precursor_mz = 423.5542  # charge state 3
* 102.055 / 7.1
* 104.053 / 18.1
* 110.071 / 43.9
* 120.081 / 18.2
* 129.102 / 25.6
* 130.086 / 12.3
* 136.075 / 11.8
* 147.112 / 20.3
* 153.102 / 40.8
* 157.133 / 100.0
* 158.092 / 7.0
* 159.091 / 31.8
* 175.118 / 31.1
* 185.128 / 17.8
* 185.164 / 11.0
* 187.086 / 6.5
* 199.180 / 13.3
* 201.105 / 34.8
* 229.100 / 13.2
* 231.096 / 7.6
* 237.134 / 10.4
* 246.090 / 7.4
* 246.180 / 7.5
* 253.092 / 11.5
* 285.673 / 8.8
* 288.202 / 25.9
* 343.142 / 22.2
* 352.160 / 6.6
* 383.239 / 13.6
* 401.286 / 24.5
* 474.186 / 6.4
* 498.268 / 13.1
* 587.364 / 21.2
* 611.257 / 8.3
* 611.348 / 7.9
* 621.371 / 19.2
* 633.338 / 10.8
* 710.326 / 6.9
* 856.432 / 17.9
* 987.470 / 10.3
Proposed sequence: AIPMNMLDHVK
Certainty: 99%
Runners-up: none
Calculated monoisotopic mass: 1267.6417 Da | Precursor error: -0.7 ppm | Cleavages seen: 8 of 10 | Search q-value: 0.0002 | Source protein: FACT complex subunit spt16 (dre4, Q8IRG6) | Species: Drosophila melanogaster | Cleavage: one end was not made by the enzyme | Order not fixed by the main ion series: A1-I2, N5-M6
Matched peaks:
104.053  immonium M
110.071  immonium H
129.102  y1-18
130.086  y1-17
147.112  y1
157.133  a2
185.128  b2
246.180  y2
343.142  int(PMN)
352.160  int(DHV)
383.239  y3
474.186  int(PMNM)
498.268  y4
611.348  y5
856.432  y7
987.470  y8

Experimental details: Organism of origin: Drosophila melanogaster. The digest was prepared with trypsin. Spectra from Q Exactive, fragmentation method HCD.